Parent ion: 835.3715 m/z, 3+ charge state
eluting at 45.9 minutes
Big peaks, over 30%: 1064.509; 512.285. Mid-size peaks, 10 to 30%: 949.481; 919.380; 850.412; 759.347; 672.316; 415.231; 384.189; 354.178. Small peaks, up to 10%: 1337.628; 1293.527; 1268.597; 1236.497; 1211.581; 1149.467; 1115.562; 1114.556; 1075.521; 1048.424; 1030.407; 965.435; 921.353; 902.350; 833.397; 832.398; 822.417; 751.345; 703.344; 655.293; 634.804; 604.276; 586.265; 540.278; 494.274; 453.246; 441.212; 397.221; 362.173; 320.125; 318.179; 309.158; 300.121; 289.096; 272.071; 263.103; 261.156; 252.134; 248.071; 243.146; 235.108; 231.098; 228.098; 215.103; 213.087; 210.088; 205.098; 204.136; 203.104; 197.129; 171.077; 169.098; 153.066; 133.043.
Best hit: VPAGQSYFVDFGSTEC[Carbamidomethyl]SC[Carbamidomethyl]PPGGGK, probability 0.99
Precursor error: +5.7 ppm
Matched intensity: 84%
Cleavages seen: 19 of 23
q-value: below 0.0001
From protein: Fibulin-2 (Fbln2, P37889)
Protein positions: 82-105
Order not shown by the fragments: V1-P2, A3-Q5, G23-K24
Labelled peaks:
204.136 → y2
261.156 → y3
318.179 → y4
415.231 → y5
512.285 → y6
672.316 → y7
759.347 → y8
919.380 → y9
1048.424 → y10
1149.467 → y11
1236.497 → y12
1293.527 → y13
197.129 → b2
453.246 → b5
540.278 → b6
703.344 → b7
850.412 → b8
949.481 → b9
1064.509 → b10
1211.581 → b11
1268.597 → b12
243.146 → y3-H2O
655.293 → y7-NH3
902.350 → y9-NH3
1030.407 → y10-H2O
832.398 → b8-H2O
1337.628 → b13-H2O
822.417 → a8
169.098 → int. PA
203.104 → int. TE-CO
205.098 → int. FG
213.087 → int. TE-H2O
215.103 → int. VD
231.098 → int. TE
235.108 → int. DF-CO
248.071 → int. C[Carbamidomethyl]S
252.134 → int. PPG
263.103 → int. DF
309.158 → int. PPGG
320.125 → int. DFG
354.178 → int. PAGQ
362.173 → int. FVD
441.212 → int. PAGQS
604.276 → int. PAGQSY
133.043 → immonium C(cam)

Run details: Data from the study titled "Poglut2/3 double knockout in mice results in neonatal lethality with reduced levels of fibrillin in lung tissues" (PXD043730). The sample derives from Mus musculus. Protease for the digest: trypsin. The fragmentation method was HCD, and the measurements were made on Q Exactive.